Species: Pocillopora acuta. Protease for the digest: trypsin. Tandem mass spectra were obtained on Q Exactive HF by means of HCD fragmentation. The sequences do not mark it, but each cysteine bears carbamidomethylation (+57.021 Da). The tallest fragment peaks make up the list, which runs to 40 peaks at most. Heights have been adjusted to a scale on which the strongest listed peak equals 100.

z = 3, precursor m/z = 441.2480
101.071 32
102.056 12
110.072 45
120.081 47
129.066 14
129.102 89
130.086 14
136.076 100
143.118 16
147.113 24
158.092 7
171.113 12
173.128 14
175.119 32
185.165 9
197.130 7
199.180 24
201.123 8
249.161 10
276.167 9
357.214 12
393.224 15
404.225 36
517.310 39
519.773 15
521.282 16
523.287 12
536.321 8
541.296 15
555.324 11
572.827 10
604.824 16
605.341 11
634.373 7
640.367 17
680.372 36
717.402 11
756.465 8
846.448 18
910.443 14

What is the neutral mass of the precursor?
With 1.00728 as the proton mass, (m/z − 1.00728) × 3 = 1320.722 Da.

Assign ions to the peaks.
175.119  y1+ +R
393.224  y3+ +FA
521.282  y4+ +Q
634.373  y5+ +I
910.443  y7+ +EM[Oxidation]
519.773  y8++ +K
604.824  y10++ +GL
171.113  b2+ +IG
158.092  y1-NH3+
717.402  y6-CH4SO+
846.448  y7-CH4SO+
572.827  y10-CH4SO++
143.118  a2+
101.071  immonium Q
102.056  immonium E
120.081  immonium F

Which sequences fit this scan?
IGLKEM[Oxidation]IQFAR (prob. 0.99)

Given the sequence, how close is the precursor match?
Referenced to the computed m/z of 441.2481, the error is -0.2 ppm.